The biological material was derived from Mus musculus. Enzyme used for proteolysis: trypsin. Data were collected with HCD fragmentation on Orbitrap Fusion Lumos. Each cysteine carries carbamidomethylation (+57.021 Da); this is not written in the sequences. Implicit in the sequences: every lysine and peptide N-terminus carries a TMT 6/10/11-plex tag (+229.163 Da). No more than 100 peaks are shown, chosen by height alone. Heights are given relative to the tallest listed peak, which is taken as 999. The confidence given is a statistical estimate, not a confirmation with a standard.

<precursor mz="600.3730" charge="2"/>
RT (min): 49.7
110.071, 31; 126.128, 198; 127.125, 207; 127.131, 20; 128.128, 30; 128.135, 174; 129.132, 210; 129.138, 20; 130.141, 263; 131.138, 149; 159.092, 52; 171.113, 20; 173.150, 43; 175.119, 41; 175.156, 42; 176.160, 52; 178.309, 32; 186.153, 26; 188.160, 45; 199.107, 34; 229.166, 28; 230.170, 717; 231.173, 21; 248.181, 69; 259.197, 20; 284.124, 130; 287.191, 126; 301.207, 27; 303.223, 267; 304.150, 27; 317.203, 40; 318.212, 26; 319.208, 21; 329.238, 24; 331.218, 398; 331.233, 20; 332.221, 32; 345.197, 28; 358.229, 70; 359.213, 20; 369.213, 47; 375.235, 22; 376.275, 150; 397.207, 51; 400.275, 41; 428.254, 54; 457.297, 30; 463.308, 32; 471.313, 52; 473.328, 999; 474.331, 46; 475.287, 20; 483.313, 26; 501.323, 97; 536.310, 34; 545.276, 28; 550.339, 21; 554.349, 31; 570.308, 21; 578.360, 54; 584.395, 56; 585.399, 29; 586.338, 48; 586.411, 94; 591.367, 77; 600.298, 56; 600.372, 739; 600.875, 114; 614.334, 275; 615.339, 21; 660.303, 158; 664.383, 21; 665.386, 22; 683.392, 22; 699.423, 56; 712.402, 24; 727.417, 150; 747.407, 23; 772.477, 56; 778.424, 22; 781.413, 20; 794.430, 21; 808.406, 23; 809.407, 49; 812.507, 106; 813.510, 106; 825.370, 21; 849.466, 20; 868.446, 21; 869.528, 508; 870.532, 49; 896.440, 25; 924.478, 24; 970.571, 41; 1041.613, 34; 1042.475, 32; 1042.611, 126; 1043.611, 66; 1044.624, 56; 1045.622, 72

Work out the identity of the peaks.
- 376.275: y1
- 473.328: y2
- 586.411: y3
- 358.229: y4^2
- 772.477: y5
- 869.528: y6
- 331.218: b1
- 614.334: b4
- 727.417: b5
- 303.223: a1
- 400.275: a2
- 457.297: a3
- 586.338: a4
- 699.423: a5
- 591.367: p-H2O^2
- 600.372: p^2
- 284.124: int. PGE
- 397.207: int. PGEI
- 230.170: intact tag
- 126.128: tag reporter
- 127.125: tag reporter
- 127.131: tag reporter
- 128.128: tag reporter
- 128.135: tag reporter
- 129.132: tag reporter
- 129.138: tag reporter
- 130.141: tag reporter
- 131.138: tag reporter
- 231.173: intact tag M+1
- 332.221: b1 M+1
- 474.331: y2 M+1
- 600.875: p^2 M+1
- 615.339: b4 M+1
- 870.532: y6 M+1

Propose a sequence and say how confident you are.
TPGEIPK [almost certain]

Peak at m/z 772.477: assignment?
The ion y5 gives the peak at m/z 772.477; it corresponds to the last 5 residues (GEIPK), charge 1+.

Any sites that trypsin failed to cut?
The peptide contains none.

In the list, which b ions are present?
b1, b4 and b5.

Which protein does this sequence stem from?
UDP-glucose 6-dehydrogenase (Ugdh, O70475), residues 474 to 480.